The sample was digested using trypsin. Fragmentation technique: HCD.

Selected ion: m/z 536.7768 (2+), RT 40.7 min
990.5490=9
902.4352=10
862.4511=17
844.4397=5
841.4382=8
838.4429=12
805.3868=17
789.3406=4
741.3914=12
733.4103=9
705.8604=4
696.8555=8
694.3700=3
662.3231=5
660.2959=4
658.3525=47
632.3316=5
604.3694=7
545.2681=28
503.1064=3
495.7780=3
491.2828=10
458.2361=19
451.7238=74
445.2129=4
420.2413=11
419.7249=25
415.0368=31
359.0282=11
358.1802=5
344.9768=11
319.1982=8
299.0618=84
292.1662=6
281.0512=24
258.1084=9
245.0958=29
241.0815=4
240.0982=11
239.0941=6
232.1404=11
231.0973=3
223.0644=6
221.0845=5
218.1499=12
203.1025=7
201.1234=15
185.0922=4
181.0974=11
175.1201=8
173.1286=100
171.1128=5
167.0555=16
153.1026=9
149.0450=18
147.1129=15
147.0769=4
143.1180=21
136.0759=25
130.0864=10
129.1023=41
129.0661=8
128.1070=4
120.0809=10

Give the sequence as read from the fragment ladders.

Precursor: m/z 536.7768; charge: 2+; neutral mass: 1071.539 Da.

The y ladder begins at 19.018 (water plus a proton) and is read from the C-terminus:
y1 175.1201: +156.1023 = R
y2 232.1404: +57.0203 = G
y4 458.2361: +226.0957 = a gap that could be E + P
y5 545.2681: +87.0320 = S
y6 658.3525: +113.0844 = L/I
y7 805.3868: +147.0343 = M(+15.99)
y8 902.4352: +97.0484 = P
Step from the final y ion to the whole peptide (MH+): 170.11 = a gap that could be A + V, or G + L/I

From these steps alone: [gap 170.11]PM(ox)LS[gap 226.0957]GR. Read L as L or I.

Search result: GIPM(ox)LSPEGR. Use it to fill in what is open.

GI accounts for the 170.11 gap (calc. 170.106).
PE accounts for the 226.0957 gap (calc. 226.095).
Peptide mass: 1071.538 Da (calculated).

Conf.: secure
Assignments: 143.1180 (a(2)) | 153.1026 (b(2)-H2O) | 171.1128 (b(2)) | 175.1201 (y(1)) | 232.1404 (y(2)) | 358.1802 (int(IPM(ox))) | 419.7249 (y(8)-CH4SO^2) | 445.2129 (int(PM(ox)LS)) | 451.7238 (y(8)^2) | 458.2361 (y(4)) | 545.2681 (y(5)) | 658.3525 (y(6)) | 741.3914 (y(7)-CH4SO) | 805.3868 (y(7)) | 838.4429 (y(8)-CH4SO) | 902.4352 (y(8))